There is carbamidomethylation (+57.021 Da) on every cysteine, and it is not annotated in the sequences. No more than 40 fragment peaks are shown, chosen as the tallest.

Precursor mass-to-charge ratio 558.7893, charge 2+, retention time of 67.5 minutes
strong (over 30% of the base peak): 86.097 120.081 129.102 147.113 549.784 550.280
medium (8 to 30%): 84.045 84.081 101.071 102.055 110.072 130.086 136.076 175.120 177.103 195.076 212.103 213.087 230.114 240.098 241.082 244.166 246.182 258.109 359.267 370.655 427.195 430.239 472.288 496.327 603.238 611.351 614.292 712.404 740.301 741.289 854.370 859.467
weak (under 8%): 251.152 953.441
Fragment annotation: 84.045 -> Imm-E-18; 84.081 -> Imm-K-17; 86.097 -> Imm-L/I; 101.071 -> a1; 102.055 -> Imm-E; 110.072 -> Imm-H; 120.081 -> Imm-F; 129.102 -> y1-18; 130.086 -> y1-17; 147.113 -> y1; 230.114 -> a2; 240.098 -> b2-18; 241.082 -> b2-17; 246.182 -> y2; 251.152 -> HL internal; 258.109 -> b2; 359.267 -> y3; 370.655 -> b6-18^2; 427.195 -> b7-18^2; 430.239 -> y7^2; 496.327 -> y4; 549.784 -> parent-18^2; 550.280 -> parent-17^2; 603.238 -> b5-18; 611.351 -> y5; 712.404 -> y6; 740.301 -> b6-18; 741.289 -> b6-17; 854.370 -> b7-17; 859.467 -> y7; 953.441 -> b8-17
Candidate sequences: {"QEFTDHLVK": 0.99}
Molecular formula: C50H77N13O16 | Monoisotopic mass: 1115.5611 Da | Matched intensity: 88% | Bonds covered: 7 of 8 | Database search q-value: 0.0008 | Protein: Small ribosomal subunit protein uS5 (RPS2, P15880) | Precursor neutral mass: 1115.564 Da

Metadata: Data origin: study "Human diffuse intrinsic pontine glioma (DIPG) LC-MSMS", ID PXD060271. Sampled organism(s): Homo sapiens. Sample conditions: material: cells; extract: anti-Flag immunoprecipitation. Protease for the digest: trypsin. How were the spectra acquired? On Q Exactive HF, using HCD.